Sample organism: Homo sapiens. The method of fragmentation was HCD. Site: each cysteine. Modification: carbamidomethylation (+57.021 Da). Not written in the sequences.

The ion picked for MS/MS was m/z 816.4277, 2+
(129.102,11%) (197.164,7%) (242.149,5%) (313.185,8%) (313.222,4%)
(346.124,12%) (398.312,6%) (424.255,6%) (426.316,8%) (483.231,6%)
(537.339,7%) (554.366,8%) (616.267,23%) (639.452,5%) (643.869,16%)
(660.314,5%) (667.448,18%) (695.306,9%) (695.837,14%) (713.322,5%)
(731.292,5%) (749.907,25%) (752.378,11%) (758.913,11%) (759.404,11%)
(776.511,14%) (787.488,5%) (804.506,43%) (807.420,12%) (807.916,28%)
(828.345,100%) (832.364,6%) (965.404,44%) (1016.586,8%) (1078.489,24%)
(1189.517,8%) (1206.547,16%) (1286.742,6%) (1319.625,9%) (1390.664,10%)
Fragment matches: 242.149: internal LQ, 313.185: internal ALQ, 313.222: b(3), 346.124: y(3), 483.231: internal PDRN, 537.339: b(5)-NH3, 554.366: b(5), 616.267: y(5), 639.452: a(6), 643.869: b(11)^2+, 660.314: y(11)^2+, 667.448: b(6), 695.306: internal PDRNPD, 695.837: y(12)^2+, 731.292: y(6), 749.907: b(13)^2+, 752.378: y(13)^2+, 776.511: a(7), 804.506: b(7), 807.420: precursor-H2O^2+, 807.916: precursor-NH3^2+, 828.345: y(7), 965.404: y(8), 1016.586: b(9), 1078.489: y(9), 1189.517: y(10)-NH3, 1206.547: y(10), 1319.625: y(11), 1390.664: y(12)
Rank 1: KLALQLHPDRNPDD (0.99)
Elemental formula: C70H114N22O23 | Calculated mass: 1630.8427 Da | Intensity explained: 86% | Cleavages seen: 11 of 13 | Taxon: Homo sapiens